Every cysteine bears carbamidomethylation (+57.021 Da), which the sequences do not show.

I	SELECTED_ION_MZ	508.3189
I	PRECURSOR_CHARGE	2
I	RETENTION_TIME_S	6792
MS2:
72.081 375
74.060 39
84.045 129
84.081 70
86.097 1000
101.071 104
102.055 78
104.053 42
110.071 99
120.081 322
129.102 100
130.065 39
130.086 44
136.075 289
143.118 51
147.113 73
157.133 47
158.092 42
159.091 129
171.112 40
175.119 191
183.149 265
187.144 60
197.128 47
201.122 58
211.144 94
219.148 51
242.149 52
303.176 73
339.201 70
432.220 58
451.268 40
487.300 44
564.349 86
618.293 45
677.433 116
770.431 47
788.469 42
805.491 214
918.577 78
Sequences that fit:
- PLQILYIR | near certain
Mods: none; Precursor error: +0.6 ppm; Intensity explained: 58%; From protein: FAD synthase (Flad1, Q8R123); Position in protein: 335-342; Residues whose order the peaks leave open: Y6-I7
Fragment matches: 84.045 = Q-NH3 immonium | 86.097 = L/I immonium | 101.071 = Q immonium | 136.075 = Y immonium | 158.092 = y1-NH3 | 175.119 = y1 | 183.149 = a2 | 211.144 = b2 | 242.149 = int LQ | 339.201 = b3 | 451.268 = y3 | 564.349 = y4 | 677.433 = y5 | 788.469 = y6-NH3 | 805.491 = y6 | 918.577 = y7

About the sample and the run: Species: Mus musculus. Recorded for this sample: genotype: wild type. The proteins were cleaved with trypsin. The spectra come from Q Exactive Plus, and fragmentation was by HCD.